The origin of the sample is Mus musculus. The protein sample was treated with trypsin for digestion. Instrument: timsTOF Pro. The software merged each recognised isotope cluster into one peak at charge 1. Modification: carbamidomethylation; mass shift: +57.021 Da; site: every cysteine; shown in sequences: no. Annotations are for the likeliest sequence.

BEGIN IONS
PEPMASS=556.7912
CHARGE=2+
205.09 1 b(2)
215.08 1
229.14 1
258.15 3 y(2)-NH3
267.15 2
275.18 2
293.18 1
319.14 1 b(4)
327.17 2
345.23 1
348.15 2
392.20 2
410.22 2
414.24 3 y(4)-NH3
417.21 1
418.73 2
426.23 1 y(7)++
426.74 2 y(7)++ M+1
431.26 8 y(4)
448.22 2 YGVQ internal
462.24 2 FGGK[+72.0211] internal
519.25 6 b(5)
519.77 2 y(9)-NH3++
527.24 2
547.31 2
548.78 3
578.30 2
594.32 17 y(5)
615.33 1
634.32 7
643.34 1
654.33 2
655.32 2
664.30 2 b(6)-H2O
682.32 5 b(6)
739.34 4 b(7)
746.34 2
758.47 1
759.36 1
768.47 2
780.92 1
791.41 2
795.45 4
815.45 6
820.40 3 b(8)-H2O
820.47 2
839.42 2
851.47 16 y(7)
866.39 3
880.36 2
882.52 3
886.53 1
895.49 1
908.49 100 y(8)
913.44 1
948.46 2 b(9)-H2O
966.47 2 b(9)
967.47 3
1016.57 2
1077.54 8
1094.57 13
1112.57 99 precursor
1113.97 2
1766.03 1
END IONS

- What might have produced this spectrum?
  GFGGK[+72.0211]YGVQK
Conf.: very likely, 90%

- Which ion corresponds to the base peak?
  The peak at m/z 908.49 is assigned to y(8), which represents the last 8 residues (GGKYGVQK), charge 1+.

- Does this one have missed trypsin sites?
  No.